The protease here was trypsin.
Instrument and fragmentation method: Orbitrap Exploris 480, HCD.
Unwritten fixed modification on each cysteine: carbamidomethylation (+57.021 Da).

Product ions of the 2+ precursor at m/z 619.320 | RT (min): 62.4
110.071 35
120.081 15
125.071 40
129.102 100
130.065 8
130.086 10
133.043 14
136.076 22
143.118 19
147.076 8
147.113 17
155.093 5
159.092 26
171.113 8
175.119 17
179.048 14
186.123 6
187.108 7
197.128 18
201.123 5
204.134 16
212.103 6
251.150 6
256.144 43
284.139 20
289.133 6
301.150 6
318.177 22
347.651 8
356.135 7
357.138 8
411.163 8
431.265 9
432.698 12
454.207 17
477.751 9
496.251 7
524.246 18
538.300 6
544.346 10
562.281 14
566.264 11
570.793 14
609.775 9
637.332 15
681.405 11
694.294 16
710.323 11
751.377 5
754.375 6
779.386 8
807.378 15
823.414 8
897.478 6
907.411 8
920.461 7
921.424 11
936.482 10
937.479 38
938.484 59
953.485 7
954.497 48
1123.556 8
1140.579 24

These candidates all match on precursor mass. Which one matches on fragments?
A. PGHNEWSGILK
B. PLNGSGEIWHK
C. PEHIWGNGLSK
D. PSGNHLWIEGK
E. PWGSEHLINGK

PWGSEHLINGK, choice E. How many b and y ions does each candidate match? 3 for A, 3 for B, 3 for C, 4 for D and 16 for E.

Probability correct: 0.99
Labelled peaks: 110.071 immonium H; 129.102 y1-18; 130.086 y1-17; 147.113 y1; 159.092 immonium W; 186.123 y2-18; 187.108 y2-17; 204.134 y2; 251.150 int(HL); 256.144 a2; 284.139 b2; 301.150 y3-17; 318.177 y3; 347.651 b6(2+); 411.163 int(GSEH); 431.265 y4; 477.751 y9(2+); 544.346 y5; 562.281 y10-17(2+); 570.793 y10(2+); 681.405 y6; 694.294 b6; 779.386 a7; 807.378 b7; 897.478 y8; 920.461 b8; 936.482 y9-18; 937.479 y9-17; 954.497 y9; 1123.556 y10-17; 1140.579 y10